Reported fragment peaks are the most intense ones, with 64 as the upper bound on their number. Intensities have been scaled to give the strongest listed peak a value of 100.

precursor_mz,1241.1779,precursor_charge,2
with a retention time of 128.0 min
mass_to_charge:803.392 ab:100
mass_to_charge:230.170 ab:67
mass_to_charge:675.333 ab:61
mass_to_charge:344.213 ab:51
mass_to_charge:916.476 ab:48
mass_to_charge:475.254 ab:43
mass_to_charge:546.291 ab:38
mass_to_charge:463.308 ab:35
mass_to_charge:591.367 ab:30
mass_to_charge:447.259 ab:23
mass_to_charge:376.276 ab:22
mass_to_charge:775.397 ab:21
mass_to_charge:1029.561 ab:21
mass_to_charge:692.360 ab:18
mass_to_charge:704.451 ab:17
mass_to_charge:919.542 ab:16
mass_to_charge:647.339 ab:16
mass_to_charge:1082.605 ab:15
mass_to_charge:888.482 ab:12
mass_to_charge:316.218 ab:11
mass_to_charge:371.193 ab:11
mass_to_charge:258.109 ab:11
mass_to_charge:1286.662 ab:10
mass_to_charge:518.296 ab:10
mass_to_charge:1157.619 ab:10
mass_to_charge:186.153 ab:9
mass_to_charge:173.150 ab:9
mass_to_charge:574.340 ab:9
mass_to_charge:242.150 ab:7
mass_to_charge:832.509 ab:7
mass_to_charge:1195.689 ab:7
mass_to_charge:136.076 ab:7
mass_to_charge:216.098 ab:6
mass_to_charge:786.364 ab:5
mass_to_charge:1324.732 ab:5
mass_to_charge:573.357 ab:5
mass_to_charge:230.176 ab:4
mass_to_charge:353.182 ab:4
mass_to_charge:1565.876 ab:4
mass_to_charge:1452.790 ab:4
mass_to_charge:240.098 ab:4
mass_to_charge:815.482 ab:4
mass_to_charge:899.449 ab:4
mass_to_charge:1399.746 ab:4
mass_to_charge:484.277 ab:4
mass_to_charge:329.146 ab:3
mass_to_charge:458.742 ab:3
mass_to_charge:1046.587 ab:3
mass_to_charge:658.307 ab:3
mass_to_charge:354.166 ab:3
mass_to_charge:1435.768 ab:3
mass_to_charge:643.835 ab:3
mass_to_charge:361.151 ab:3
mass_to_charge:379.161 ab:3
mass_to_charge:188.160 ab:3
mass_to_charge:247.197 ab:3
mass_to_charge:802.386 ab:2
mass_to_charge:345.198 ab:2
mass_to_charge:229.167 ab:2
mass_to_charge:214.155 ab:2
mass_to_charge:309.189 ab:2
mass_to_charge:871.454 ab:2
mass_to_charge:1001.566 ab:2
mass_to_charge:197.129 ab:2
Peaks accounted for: [(376.276, "y1"), (463.308, "y2"), (591.367, "y3"), (704.451, "y4"), (832.509, "y5"), (919.542, "y6"), (1082.605, "y7"), (1195.689, "y8"), (1324.732, "y9"), (1452.790, "y10"), (1565.876, "y11"), (344.213, "b1"), (475.254, "b2"), (546.291, "b3"), (675.333, "b4"), (803.392, "b5"), (916.476, "b6"), (1029.561, "b7"), (1157.619, "b8"), (1286.662, "b9"), (1399.746, "b10"), (573.357, "y3-H2O"), (574.340, "y3-NH3"), (815.482, "y5-NH3"), (1435.768, "y10-NH3"), (658.307, "b4-NH3"), (786.364, "b5-NH3"), (899.449, "b6-NH3"), (316.218, "a1"), (447.259, "a2"), (518.296, "a3"), (647.339, "a4"), (775.397, "a5"), (888.482, "a6"), (1001.566, "a7"), (214.155, "internal QI-CO"), (216.098, "internal SQ"), (240.098, "internal EQ-H2O"), (242.150, "internal QI"), (258.109, "internal EQ"), (329.146, "internal AEQ"), (353.182, "internal EQI-H2O"), (361.151, "internal YSQ-H2O"), (371.193, "internal EQI"), (379.161, "internal YSQ"), (484.277, "internal EQII"), (136.076, "immonium Y"), (230.170, "cleaved tag")]
Hits:
1. [TMT6plex]-NMAEQIIQEIYSQIQSK[TMT6plex] [high, 99%]
Mods: a TMT 6/10/11-plex tag on the N-terminus and a TMT 6/10/11-plex tag on K17
Formula: C103[13C]8H183N25[15N]2O34S
Calculated monoisotopic mass: 2480.3351 Da
Precursor mass error: +2.5 ppm
Explained intensity: 92%
Bond coverage: 16 of 16
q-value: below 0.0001
From protein: Transketolase (TKT, P29401)
Measured neutral mass: 2480.341 Da
Stretches of unproven order: none

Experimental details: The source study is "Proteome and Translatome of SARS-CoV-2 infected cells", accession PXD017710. Sample: Homo sapiens. The sample was digested using trypsin. Instrument and fragmentation method: Q Exactive HF, HCD.